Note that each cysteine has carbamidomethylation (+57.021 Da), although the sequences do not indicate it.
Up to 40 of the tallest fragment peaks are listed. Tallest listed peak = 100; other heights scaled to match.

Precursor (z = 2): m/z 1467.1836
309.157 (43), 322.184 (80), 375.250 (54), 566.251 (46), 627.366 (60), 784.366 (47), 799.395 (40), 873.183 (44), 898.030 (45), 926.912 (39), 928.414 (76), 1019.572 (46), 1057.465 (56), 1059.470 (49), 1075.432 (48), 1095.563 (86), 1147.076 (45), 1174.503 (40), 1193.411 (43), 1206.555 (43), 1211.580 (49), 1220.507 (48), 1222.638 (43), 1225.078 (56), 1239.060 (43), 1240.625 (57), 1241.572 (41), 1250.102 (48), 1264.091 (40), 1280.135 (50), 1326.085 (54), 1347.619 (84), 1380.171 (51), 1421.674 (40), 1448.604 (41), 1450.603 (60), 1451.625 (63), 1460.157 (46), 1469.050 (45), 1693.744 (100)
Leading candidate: EITLAVENELQGSVTEYEFSQDEFR - good, 90%
Elemental formula: C128H193N31O48; Calculated monoisotopic mass: 2932.3614 Da; Cleavages seen: 9 of 24; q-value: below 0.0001; Source protein: Nuclear pore complex protein Nup160 (Nup160, Q9Z0W3); Location: 463-487; Residues whose order the peaks leave open: E1-L4, A5-V6, E7-Q11, G12-V14, T15-E16, F19-Q21, D22-E23, F24-R25
Interpreted peaks: 322.184 -> y2, 566.251 -> y4, 627.366 -> b6, 928.414 -> y7, 1057.465 -> y8, 1095.563 -> b10-17, 1220.507 -> y9, 1222.638 -> b11-18, 1239.060 -> y21^2, 1240.625 -> b11, 1450.603 -> y11, 1693.744 -> y14

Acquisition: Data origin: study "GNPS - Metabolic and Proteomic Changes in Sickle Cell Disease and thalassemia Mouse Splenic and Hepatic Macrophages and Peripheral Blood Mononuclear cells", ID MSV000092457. The biological material was derived from Mus musculus. Macrophages isolated from spleen and liver, plus peripheral blood mononuclear cells, from mice; metabolomic and proteomic LC-MS on a timsTOF Pro 2. The sample: material: spleen macrophages; health: beta-thalassemia; genotype: Hbbth3/+ (heterozygous beta1/beta2 globin deletion). Digestion protease: trypsin. Instrument of acquisition: timsTOF Pro 2.